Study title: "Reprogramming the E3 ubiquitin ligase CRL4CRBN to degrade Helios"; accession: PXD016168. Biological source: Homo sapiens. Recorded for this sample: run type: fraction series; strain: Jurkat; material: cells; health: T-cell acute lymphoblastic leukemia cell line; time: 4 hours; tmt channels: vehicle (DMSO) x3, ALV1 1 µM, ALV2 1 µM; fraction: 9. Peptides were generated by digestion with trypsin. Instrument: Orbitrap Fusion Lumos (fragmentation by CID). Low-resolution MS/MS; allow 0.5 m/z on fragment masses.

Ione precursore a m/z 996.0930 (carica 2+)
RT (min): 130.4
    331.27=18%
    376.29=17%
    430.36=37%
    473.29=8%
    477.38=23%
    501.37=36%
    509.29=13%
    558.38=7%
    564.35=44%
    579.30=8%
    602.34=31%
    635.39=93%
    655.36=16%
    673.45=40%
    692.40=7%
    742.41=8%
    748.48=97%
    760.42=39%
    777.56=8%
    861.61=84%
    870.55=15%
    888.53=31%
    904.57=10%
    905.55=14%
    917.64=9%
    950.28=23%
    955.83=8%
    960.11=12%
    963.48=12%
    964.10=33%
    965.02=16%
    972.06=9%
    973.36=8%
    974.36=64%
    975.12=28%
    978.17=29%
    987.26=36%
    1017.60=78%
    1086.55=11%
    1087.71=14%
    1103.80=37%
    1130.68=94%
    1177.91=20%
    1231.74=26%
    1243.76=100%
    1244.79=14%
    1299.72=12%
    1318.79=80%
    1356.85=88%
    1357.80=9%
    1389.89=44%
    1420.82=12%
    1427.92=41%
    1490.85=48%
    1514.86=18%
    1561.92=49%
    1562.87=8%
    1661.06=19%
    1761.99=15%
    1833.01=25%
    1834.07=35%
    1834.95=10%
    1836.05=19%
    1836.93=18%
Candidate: [TMT6plex]-TVATASQEIIIASTK[TMT6plex] (0.99)
Mods: a TMT 6/10/11-plex tag on the N-terminus and a TMT 6/10/11-plex tag on K15; Molecular formula: C82[13C]8H157N19[15N]2O28; Calculated monoisotopic mass: 1990.1716 Da; Intensity explained: 74%; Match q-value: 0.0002; Measured neutral mass: 1990.171 Da
Interpreted peaks: 331.27 is b_1 | 376.29 is y_1 | 430.36 is b_2 | 473.29 is a_3 | 477.38 is y_2 | 501.37 is b_3 | 564.35 is y_3 | 602.34 is b_4 | 635.39 is y_4 | 655.36 is b_5-H2O | 673.45 is b_5 | 742.41 is b_6-H2O | 748.48 is y_5 | 760.42 is b_6 | 861.61 is y_6 | 870.55 is b_7-H2O | 888.53 is b_7 | 987.26 is p-H2O^2 | 1017.60 is b_8 | 1103.80 is y_8 | 1130.68 is b_9 | 1231.74 is y_9 | 1243.76 is b_10 | 1244.79 is b_10 iso1 | 1318.79 is y_10 | 1356.85 is b_11 | 1357.80 is b_11 iso1 | 1389.89 is y_11 | 1427.92 is b_12 | 1490.85 is y_12 | 1514.86 is b_13 | 1561.92 is y_13 | 1562.87 is y_13 iso1 | 1661.06 is y_14